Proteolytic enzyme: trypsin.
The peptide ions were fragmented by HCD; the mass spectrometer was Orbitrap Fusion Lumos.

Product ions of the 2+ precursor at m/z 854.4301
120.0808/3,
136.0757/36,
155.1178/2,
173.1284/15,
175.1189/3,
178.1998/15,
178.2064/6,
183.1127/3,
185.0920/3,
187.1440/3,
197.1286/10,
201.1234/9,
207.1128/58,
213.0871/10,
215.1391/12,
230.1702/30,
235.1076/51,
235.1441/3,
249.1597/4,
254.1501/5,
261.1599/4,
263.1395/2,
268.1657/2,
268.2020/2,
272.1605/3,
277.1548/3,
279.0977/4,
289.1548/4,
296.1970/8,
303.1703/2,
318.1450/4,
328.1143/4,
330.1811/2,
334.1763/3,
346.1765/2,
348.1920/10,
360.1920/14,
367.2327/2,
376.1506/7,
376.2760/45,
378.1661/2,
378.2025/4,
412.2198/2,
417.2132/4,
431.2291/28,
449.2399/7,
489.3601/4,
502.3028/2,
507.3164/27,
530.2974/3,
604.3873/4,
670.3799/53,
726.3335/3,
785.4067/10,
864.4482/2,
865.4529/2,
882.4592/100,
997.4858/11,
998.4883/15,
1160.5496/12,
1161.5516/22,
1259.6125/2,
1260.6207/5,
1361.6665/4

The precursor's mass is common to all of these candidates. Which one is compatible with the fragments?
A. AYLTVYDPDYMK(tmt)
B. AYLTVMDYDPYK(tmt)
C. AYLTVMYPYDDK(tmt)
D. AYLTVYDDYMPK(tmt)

Answer: A
Count the b and y ions that match: 11 for A, 6 for B, 6 for C and 8 for D.

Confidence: 0.99
Matched peaks: {"882.46": "y5", "207.11": "a2", "670.38": "y3", "235.11": "b2", "376.28": "y1", "136.08": "immonium Y", "230.17": "tag ion", "431.23": "b4-H2O", "507.32": "y2", "173.13": "int. TV-CO", "360.19": "int. YLT-H2O", "1160.55": "y7", "215.14": "int. LT", "997.49": "y6", "348.19": "b3", "785.41": "y4", "197.13": "int. LT-H2O", "213.09": "int. DP", "201.12": "int. TV", "449.24": "b4", "376.15": "int. YDP", "378.20": "int. YLT", "279.10": "int. YD", "249.16": "int. YL-CO", "328.11": "int. DPD", "183.11": "int. TV-H2O", "277.15": "int. YL", "530.30": "b5-H2O", "185.09": "int. DP-CO", "235.14": "int. VY-CO", "187.14": "int. LT-CO", "263.14": "int. VY", "1259.61": "y8", "865.45": "y5-H2O 13C", "864.45": "y5-H2O", "330.18": "b3-H2O", "378.17": "int. VYD"}